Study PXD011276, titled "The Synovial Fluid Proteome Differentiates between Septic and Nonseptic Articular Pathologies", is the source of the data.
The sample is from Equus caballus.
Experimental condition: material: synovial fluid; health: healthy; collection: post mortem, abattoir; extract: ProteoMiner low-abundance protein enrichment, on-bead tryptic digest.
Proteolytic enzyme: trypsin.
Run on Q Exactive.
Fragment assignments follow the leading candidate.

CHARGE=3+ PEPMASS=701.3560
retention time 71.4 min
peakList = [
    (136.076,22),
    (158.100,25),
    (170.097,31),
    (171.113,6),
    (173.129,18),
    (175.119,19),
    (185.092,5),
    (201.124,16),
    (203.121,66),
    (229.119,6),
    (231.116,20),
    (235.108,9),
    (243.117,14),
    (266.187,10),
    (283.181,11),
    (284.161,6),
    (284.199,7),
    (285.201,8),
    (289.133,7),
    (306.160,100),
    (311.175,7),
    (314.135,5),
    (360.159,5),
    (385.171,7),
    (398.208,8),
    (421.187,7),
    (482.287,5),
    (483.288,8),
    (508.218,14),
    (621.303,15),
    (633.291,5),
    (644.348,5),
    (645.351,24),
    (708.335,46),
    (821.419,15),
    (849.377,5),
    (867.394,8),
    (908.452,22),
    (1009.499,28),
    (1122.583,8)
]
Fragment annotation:
| m/z | ion |
|---|---|
| 136.076 | imm(Y) |
| 173.129 | int. SL-CO |
| 175.119 | y1 |
| 201.124 | int. SL |
| 203.121 | a2 |
| 229.119 | int. VE |
| 231.116 | b2 |
| 235.108 | int. AY |
| 289.133 | y2-NH3 |
| 306.160 | y2 |
| 360.159 | b3 |
| 421.187 | y3 |
| 508.218 | y4 |
| 621.303 | y5 |
| 633.291 | b6 |
| 708.335 | y6 |
| 821.419 | y7 |
| 849.377 | b8-H2O |
| 867.394 | b8 |
| 908.452 | y8 |
| 1009.499 | y9 |
| 1122.583 | y10 |
Call: MVETTAYALLTSLSLSDMR
Confidence: very high
Runners-up: nothing close
Elemental formula: C90H152N22O31S2
Error: +1.3 ppm
Cleavages seen: 14 of 18
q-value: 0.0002
Protein match: Complement C5 (C5, A0A9L0RMF3)
Location: 1247-1265
Protein's organism: Equus caballus
Precursor neutral mass: 2101.046 Da
Order not shown by the fragments: M1-V2, T4-A6, Y7-A8